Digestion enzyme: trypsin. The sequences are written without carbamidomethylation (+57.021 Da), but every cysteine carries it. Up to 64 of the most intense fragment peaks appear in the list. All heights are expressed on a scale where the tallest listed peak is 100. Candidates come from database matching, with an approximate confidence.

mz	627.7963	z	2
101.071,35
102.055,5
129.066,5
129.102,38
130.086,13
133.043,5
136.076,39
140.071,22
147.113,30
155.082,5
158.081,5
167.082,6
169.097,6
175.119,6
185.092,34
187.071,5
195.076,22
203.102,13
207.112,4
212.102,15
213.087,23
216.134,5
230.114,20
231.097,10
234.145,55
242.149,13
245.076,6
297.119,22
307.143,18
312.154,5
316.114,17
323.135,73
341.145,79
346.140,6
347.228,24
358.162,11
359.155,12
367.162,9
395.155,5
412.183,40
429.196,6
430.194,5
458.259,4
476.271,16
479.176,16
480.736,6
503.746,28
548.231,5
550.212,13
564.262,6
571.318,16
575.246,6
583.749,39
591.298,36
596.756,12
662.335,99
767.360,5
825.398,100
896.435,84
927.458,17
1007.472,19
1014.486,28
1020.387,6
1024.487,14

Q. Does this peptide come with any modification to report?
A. No, nothing to report.

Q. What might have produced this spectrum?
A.
1. ETQAYADEISK, probability 99%

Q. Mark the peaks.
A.
immonium Q 101.071
a1 102.055
y1-H2O 129.102
y1-NH3 130.086
immonium Y 136.076
y1 147.113
int AD 187.071
a2 203.102
int TQ-H2O 212.102
b2-H2O 213.087
y2-H2O 216.134
int TQ 230.114
b2 231.097
y2 234.145
int DE 245.076
int ADE 316.114
b3-H2O 341.145
y3 347.228
int DEI 358.162
b3 359.155
b4-H2O 412.183
int ADEI 429.196
b4 430.194
y4-H2O 458.259
y4 476.271
int YADE 479.176
y9-H2O(2+) 503.746
b5-H2O 575.246
y5 591.298
y6 662.335
y7 825.398
y8 896.435
y9-NH3 1007.472
y9 1024.487

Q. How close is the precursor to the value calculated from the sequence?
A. Calc. m/z 627.7961, error +0.4 ppm.